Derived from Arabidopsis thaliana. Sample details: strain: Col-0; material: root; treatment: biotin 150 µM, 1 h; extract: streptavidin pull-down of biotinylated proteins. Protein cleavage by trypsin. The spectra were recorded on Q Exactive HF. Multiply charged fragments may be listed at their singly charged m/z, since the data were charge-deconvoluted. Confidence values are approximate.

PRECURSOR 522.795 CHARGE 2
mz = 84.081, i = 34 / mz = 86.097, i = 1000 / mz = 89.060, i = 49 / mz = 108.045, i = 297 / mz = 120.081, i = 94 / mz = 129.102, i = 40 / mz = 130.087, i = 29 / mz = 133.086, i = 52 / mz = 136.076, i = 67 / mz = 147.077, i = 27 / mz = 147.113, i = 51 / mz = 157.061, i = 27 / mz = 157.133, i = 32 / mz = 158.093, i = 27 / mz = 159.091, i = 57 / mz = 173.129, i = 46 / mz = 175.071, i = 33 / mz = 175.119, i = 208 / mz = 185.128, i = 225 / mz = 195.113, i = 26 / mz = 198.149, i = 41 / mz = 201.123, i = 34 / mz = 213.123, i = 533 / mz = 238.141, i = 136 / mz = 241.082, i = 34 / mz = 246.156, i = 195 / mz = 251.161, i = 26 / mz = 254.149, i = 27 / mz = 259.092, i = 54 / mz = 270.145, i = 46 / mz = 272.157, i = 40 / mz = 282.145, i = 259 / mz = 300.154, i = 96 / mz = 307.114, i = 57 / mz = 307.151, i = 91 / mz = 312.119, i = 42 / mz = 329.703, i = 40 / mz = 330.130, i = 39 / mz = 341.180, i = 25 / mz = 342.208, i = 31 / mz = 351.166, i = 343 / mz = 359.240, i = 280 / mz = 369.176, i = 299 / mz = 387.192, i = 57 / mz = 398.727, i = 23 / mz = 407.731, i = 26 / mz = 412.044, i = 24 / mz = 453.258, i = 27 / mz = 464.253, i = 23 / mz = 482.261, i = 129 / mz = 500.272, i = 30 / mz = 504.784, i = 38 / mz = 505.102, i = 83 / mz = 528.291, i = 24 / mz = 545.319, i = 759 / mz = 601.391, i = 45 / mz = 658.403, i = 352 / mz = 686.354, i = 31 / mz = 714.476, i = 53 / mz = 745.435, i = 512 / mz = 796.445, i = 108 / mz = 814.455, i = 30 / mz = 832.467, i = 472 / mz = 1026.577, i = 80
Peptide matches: {"IADSLKQNR": "very likely, 95%"}
Elemental formula: C43H77N15O15
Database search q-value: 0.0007
Measured neutral mass: 1043.575 Da
Order taken from the database: I1-A2, K6-N8
Peak annotations: 175.119 (y1), 545.319 (y4), 658.403 (y5), 329.703 (y5²⁺), 745.435 (y6), 185.128 (b2), 300.154 (b3), 387.192 (b4), 500.272 (b5), 158.093 (y1-NH3), 528.291 (y4-NH3), 282.145 (b3-H2O), 369.176 (b4-H2O), 482.261 (b5-H2O), 157.133 (a2), 272.157 (a3), 173.129 (SL-CO internal), 201.123 (SL internal), 84.081 (imm K-NH3), 86.097 (imm L/I)